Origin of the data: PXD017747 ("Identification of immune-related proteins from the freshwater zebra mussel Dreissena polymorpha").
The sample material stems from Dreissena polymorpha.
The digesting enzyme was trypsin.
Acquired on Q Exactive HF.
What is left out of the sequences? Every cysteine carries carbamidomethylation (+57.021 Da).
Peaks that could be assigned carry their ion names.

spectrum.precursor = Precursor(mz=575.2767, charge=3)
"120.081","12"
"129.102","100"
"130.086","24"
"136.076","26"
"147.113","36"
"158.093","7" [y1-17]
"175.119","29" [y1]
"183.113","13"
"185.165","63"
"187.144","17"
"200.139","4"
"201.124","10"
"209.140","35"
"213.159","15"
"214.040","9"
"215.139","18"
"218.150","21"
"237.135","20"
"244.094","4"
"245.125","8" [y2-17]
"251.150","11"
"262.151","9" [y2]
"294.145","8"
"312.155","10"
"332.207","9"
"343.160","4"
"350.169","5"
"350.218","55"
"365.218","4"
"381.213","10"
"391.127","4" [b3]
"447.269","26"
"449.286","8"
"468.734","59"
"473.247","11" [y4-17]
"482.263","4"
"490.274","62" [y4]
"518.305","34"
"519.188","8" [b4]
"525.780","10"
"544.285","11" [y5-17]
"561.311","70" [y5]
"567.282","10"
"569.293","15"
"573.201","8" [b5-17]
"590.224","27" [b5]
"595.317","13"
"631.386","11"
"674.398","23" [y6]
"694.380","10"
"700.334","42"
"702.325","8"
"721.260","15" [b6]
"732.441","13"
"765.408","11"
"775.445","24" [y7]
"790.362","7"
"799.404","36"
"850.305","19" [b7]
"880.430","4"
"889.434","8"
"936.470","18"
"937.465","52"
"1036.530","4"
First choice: CTEQAMEVTLAGK[+43.0058]SR
Confidence: high, 90%
PTMs: carbamylation on K13 | Cleavages seen: 11 of 14 | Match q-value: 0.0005 | From protein: Uncharacterized protein (DPMN_145644, A0A9D4J1D9) | Neutral mass: 1722.808 Da | Stretches of unproven order: C1-E3, G12-K13